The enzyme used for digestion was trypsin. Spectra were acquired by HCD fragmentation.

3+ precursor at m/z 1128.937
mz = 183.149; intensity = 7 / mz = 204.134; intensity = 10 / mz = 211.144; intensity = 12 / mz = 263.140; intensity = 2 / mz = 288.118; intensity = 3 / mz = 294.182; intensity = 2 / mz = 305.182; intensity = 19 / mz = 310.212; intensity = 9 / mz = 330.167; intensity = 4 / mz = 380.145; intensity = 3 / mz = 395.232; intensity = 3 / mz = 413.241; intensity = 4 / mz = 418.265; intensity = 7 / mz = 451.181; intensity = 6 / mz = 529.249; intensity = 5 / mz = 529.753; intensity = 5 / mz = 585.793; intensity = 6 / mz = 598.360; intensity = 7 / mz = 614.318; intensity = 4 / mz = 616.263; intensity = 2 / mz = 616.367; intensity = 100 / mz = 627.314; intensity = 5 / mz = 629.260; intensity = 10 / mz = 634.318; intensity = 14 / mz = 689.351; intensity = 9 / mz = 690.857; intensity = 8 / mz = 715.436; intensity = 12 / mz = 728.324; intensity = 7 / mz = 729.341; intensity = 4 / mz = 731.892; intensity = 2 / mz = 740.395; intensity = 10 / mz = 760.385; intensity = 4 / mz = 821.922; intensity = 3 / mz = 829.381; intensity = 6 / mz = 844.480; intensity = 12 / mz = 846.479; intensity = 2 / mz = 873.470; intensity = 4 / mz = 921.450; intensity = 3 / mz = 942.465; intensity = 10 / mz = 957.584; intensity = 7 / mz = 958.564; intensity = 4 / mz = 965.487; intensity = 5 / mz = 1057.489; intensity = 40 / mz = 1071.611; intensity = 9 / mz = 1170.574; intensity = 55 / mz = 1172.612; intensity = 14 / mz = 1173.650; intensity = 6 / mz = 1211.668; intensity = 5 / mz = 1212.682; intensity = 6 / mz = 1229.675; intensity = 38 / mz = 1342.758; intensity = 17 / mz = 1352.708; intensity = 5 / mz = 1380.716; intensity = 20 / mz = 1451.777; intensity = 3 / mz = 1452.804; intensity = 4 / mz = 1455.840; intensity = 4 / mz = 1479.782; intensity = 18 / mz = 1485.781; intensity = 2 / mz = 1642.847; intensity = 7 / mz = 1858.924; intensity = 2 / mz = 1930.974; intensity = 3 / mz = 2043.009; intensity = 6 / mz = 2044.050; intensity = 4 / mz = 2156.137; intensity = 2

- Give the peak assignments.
  204.134 y(2) +GK; 305.182 y(3) +T; 418.265 y(4) +L; 616.367 y(6) +PT; 715.436 y(7) +V; 844.480 y(8) +E; 1071.611 y(10) +NI; 1229.675 y(12) +GT; 1342.758 y(13) +L; 1455.840 y(14) +I; 629.260 b(5); 728.324 b(6) +V; 829.381 b(7) +T; 942.465 b(8) +L; 1057.489 b(9) +D; 529.249 b(9)²⁺; 1170.574 b(10) +L; 585.793 b(10)²⁺; 634.318 b(11)²⁺ +P; 1380.716 b(12) +I; 690.857 b(12)²⁺; 1479.782 b(13) +V; 740.395 b(13)²⁺; 1642.847 b(14) +Y; 821.922 b(14)²⁺; 1858.924 b(16) +TD; 965.487 b(17)²⁺ +A; 2156.137 b(19) +IL; 598.360 y(6)-H2O; 1211.668 y(12)-H2O; 921.450 b(16)-NH3²⁺; 1451.777 a(13); 183.149 int LP-CO; 211.144 int LP; 263.140 int VY; 288.118 int TDA; 310.212 int PIV; 330.167 int TLD; 380.145 int YTD; 413.241 int DAIL; 451.181 int YTDA; 689.351 int PIVYTD; 529.753 b(9)²⁺ M+1

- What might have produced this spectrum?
  RNENDVTLDLPIVYTDAILGTNIEVPTLTGK
Probability correct: 0.99

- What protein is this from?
  Chaperone protein DnaJ (dnaJ, A0A1Z3N3T7, Bdellovibrio bacteriovorus), residues 224 to 254.